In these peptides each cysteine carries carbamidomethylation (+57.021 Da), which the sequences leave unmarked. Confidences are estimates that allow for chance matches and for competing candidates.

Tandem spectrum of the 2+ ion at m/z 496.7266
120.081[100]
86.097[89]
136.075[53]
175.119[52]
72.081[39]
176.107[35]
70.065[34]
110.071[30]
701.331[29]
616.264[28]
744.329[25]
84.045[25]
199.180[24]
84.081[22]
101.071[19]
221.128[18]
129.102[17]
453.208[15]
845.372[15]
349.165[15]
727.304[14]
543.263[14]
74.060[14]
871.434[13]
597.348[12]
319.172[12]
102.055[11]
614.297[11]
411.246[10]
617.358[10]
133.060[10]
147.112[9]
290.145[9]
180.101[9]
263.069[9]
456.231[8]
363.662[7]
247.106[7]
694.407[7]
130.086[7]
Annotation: [(175.119, "y1 +R"), (290.145, "y2 +D"), (453.208, "y3 +Y"), (744.329, "y5 +QY"), (845.372, "y6 +T"), (727.304, "y5-NH3"), (363.662, "y5-H2O^2+"), (221.128, "a2"), (74.060, "imm(T)"), (84.045, "imm(Q-NH3)"), (101.071, "imm(Q)"), (120.081, "imm(F)"), (136.075, "imm(Y)")]
Ranking:
1. FTQYYDR (near certain, 99%)
Chemical formula: C46H61N11O14; Explained intensity: 41%; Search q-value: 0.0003; From protein: IPO5 (MEDL_68270, A0A8S3VRB9); Position in protein: 524-530; Taxon: Mytilus edulis; Precursor neutral mass: 991.439 Da; Order not fixed by the main ion series: Q3-Y4

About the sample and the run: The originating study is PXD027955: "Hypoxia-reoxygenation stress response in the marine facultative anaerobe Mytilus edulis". Organism: Mytilus edulis. The study tests how isolated mitochondria of the blue mussel respond to acute hypoxia-reoxygenation stress (10 min anoxia then 15 min reoxygenation) compared with normoxic controls. Enriched mitochondrial phosphoproteins were analysed by label-free LC-MS/MS in five biological replicates per condition. Sample conditions: material: digestive gland mitochondria; extract: phosphoprotein enrichment; treatment: hypoxia-reoxygenation (10 min anoxia, 15 min reoxygenation). Protease used: trypsin. Instrument of acquisition: Q Exactive.